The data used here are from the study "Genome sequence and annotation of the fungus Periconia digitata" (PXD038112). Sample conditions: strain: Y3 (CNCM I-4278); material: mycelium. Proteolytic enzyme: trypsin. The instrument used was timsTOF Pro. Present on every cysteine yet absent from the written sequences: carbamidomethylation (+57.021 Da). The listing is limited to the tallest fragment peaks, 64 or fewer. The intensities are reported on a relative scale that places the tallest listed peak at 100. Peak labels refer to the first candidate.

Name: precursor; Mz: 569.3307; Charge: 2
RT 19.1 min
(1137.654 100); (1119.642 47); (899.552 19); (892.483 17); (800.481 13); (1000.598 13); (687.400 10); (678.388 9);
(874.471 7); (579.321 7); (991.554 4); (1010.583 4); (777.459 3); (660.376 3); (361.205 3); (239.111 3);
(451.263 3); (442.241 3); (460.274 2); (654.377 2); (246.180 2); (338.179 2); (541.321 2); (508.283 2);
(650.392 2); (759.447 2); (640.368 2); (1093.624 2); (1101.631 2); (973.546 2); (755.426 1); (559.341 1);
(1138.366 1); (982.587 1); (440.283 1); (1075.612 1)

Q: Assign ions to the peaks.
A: {"b2": 239.111, "y2": 246.180, "b3": 338.179, "y3": 361.205, "b4": 451.263, "y4": 460.274, "b5": 508.283, "y5": 559.341, "b6": 579.321, "a7": 650.392, "b7-H2O": 660.376, "b7": 678.388, "y7": 687.400, "b8-H2O": 759.447, "b8": 777.459, "y8": 800.481, "b9-H2O": 874.471, "b9": 892.483, "y9": 899.552, "b10-H2O": 973.546, "y10-H2O": 982.587, "b10": 991.554, "y10": 1000.598, "parent": 1137.654}

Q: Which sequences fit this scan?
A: HTVIGAVVDVK
Confidence: confident

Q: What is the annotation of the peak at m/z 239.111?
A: The ion b2 gives the peak at m/z 239.111; it corresponds to the first 2 residues (HT), charge 1+.